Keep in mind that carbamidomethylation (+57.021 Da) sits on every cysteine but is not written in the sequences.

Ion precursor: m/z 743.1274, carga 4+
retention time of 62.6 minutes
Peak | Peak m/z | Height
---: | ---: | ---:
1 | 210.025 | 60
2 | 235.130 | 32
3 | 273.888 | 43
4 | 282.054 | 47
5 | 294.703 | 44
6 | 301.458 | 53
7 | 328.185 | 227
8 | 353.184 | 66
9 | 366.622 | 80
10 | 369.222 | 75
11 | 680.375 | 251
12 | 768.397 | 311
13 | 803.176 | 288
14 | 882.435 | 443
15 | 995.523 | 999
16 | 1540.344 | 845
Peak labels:
m/z 680.375: y6
m/z 882.435: y8
m/z 995.523: y9
m/z 328.185: b3
m/z 353.184: PPSA internal
Call: IVDIPPSAFAFDSNTGAGTIIDSGTVFTR [tentative]
Neutral mass: 2968.480 Da

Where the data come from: The protease here was trypsin. Which instrument? Q Exactive.